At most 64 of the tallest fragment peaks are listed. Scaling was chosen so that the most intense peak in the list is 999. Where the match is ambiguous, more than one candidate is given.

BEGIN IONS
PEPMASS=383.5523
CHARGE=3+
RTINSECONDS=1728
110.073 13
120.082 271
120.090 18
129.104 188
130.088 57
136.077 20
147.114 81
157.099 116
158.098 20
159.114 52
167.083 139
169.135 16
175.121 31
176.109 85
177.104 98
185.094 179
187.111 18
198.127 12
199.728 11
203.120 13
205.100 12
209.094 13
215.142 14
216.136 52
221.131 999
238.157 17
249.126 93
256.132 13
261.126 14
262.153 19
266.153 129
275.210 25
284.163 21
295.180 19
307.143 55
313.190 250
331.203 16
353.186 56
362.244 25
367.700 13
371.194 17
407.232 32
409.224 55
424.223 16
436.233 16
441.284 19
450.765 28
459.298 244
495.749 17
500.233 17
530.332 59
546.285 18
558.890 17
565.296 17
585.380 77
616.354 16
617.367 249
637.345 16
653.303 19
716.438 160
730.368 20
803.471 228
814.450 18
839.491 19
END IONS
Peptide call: TFPSVSAPSKK
Certainty: 99%
Modifications: none | Error: +9.9 ppm | Matched intensity: 80% | Bonds covered: 9 of 10 | Protein match: Double-stranded RNA-specific adenosine deaminase (ADAR, P55265) | Organism: Homo sapiens
Marked peaks: y1 (147.114), y2 (275.210), y3 (362.244), y4 (459.298), y5 (530.332), y6 (617.367), y7 (716.438), y8 (803.471), y9^2 (450.765), b2 (249.126), y1-H2O (129.104), y1-NH3 (130.088), y4-H2O (441.284), a2 (221.131), PS-CO internal (157.099), SV-CO internal (159.114), PS-H2O internal (167.083), PS internal (185.094), SV internal (187.111), SK-H2O internal (198.127), SK internal (216.136), SAP internal (256.132), PSV-H2O internal (266.153), PSV internal (284.163), PSK-H2O internal (295.180), PSK internal (313.190), PSVS internal (371.194), immonium F (120.082)

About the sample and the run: Source species: Homo sapiens. Peptide fragmentation: HCD.